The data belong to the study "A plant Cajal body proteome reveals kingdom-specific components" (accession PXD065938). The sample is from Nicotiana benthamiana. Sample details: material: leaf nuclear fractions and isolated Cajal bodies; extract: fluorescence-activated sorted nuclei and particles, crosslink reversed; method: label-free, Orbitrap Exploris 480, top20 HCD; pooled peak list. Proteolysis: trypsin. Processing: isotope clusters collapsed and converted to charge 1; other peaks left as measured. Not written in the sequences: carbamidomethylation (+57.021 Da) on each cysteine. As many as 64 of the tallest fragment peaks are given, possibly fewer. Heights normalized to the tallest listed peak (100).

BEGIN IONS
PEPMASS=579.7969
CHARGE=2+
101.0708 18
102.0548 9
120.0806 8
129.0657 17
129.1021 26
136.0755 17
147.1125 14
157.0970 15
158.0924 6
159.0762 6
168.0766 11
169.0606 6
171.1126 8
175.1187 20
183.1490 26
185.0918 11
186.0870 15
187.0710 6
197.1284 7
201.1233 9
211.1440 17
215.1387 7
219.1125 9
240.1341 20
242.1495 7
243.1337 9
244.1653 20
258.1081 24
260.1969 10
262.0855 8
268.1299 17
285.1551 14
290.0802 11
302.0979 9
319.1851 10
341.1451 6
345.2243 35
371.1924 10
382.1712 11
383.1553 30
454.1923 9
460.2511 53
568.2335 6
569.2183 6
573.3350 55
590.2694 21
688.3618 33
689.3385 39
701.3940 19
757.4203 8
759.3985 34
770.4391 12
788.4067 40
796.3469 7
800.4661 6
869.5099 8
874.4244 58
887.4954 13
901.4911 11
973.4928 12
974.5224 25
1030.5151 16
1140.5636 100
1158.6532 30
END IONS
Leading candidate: GAEIVVCTPGR [probable]
PTMs: only the fixed ones | Mass error: -6.1 ppm | Explained intensity: 18% | Cleavages seen: 6 of 10 | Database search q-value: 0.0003 | Residues the ladder does not order: G1-A2, C7-G10
Fragment assignments:
y7 788.4067
y6 689.3385
b3 258.1081
y5 590.2694
y1 175.1187
a2 101.0708
b2 129.0657
y8 901.4911
b4 371.1924
imm(E) 102.0548
y1-NH3 158.0924